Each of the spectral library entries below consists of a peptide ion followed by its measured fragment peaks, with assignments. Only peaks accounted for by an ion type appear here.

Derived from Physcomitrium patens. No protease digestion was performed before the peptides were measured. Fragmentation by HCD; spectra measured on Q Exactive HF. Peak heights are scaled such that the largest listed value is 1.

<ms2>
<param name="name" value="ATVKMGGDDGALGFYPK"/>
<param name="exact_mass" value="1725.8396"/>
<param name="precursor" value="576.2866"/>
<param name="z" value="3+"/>
<moz>145.097 147.113 155.081 171.113 173.092 173.129 201.123 226.155 228.171 244.093 244.166 254.150 318.181 362.705 407.229 438.201 457.706 466.710 531.296 554.298 611.319 724.403 728.349 777.885 778.387 795.440 852.460 875.391 914.405 932.412 975.454 985.439 1003.450 1327.600</moz>
<y>0.12 0.04 0.04 0.03 0.18 0.03 0.03 0.10 0.03 0.04 0.68 0.06 0.05 0.13 0.16 0.05 0.06 0.06 0.03 0.09 1.00 0.53 0.06 0.06 0.07 0.10 0.09 0.05 0.07 0.29 0.03 0.13 0.38 0.04</y>
<assignment>"a2" "y1" "b2-H2O" "internal LG" "b2" "internal TV-CO" "internal TV" "y2-H2O" "internal VK" "internal DGA" "y2" "b3-H2O" "internal LGF" "y6^2" "y3" "b9^2" "b10-H2O^2" "b10^2" "b5" "y4" "y5" "y6" "y14^2" "y15^2" "y15^2 isotope" "y7" "y8" "b9" "b10-H2O" "b10" "a11" "b11-H2O" "b11" "y13"</assignment>
</ms2>
P(correct): 99%

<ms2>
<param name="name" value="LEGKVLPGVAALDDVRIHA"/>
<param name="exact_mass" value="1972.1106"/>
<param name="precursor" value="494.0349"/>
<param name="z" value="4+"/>
<moz>155.081 186.124 215.139 227.114 228.134 243.134 254.150 285.192 298.188 325.187 355.234 355.701 396.224 398.276 413.215 414.235 428.251 445.246 460.751 469.757 496.300 499.324 505.275 509.309 527.319 540.794 590.328 595.368 618.838 640.403 667.365 710.394 723.907 794.477 825.421 893.544 938.505 1009.541 1080.578</moz>
<y>0.15 0.24 0.59 0.23 0.11 0.31 0.26 0.12 0.60 0.15 0.10 0.11 0.22 0.18 0.13 0.07 0.10 0.36 0.07 0.62 0.16 0.13 0.58 0.31 0.38 0.87 0.12 0.52 0.32 0.40 0.86 0.39 0.24 0.64 1.00 0.14 0.63 0.46 0.34</y>
<assignment>"internal PG" "internal GK" "a2" "y2" "internal GVA" "b2" "internal PGV" "internal GKV" "y5^2" "internal PGVA" "internal VAAL" "y6^2" "internal PGVAA" "internal GKVL" "y7^2" "internal EGKV" "b4" "y13^3" "y8-H2O^2" "y8^2" "y4" "a5" "y9^2" "b5-H2O" "b5" "y10^2" "y11^2" "y5" "y12^2" "b6" "y13^2" "y6" "y14^2" "b8" "y7" "b9" "y8" "y9" "y10"</assignment>
</ms2>
P(correct): 99%

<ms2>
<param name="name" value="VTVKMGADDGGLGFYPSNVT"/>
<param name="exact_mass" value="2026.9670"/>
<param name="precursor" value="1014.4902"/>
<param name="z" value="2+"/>
<moz>185.092 186.124 214.119 228.171 281.125 282.182 299.135 315.166 398.204 462.198 499.252 500.236 517.263 559.327 601.300 663.304 680.326 687.388 802.411 917.440 954.963 1005.973 1031.477 1144.570 1201.588 1320.666 1348.658 1412.645 1483.720 1493.716 1511.720</moz>
<y>0.05 0.05 0.12 0.04 0.08 0.04 0.43 0.04 0.61 0.07 0.05 0.13 1.00 0.04 0.07 0.06 0.34 0.05 0.07 0.08 0.12 0.04 0.07 0.11 0.12 0.05 0.29 0.06 0.12 0.12 0.65</y>
<assignment>"internal PS" "internal NV-CO" "internal NV" "internal VK" "internal PSN-H2O" "b3-H2O" "internal PSN" "y3-H2O" "internal PSNV" "internal YPSN" "y5-H2O" "y5-NH3" "y5" "b5" "b13^2" "y6-NH3" "y6" "b7" "b8" "b9" "b19^2" "parent-NH3^2" "b11" "b12" "b13" "a14" "b14" "y14" "a15" "b15-H2O" "b15"</assignment>
</ms2>
P(correct): 99%

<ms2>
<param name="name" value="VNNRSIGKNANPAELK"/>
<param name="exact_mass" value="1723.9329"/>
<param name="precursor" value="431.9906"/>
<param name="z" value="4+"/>
<moz>147.113 169.097 186.087 186.124 197.092 214.119 242.186 260.197 279.168 298.140 371.229 385.194 389.240 411.224 460.277 472.226 504.614 519.278 521.288 527.791 542.629 557.329 571.295 576.300 584.813 585.311 671.372 741.396 742.408 856.451</moz>
<y>0.23 0.14 0.05 0.14 0.06 0.07 0.05 0.47 0.30 0.27 0.15 0.05 0.10 0.14 0.17 0.06 0.17 0.07 0.11 0.11 0.81 1.00 0.06 0.11 0.15 0.21 0.17 0.05 0.20 0.21</y>
<assignment>"y1" "internal PA" "internal NA" "a2" "b2-NH3" "b2" "y2-H2O" "y2" "y5^2" "internal PAE" "y3-H2O" "internal NNR" "y3" "internal PAEL" "y4" "internal NNRS" "y14^3" "b10-NH3^2" "y10^2" "b10^2" "y15^3" "y5" "b5" "b11-NH3^2" "b11^2" "b11^2 isotope" "y6" "b7" "y7" "y8"</assignment>
</ms2>
P(correct): 99%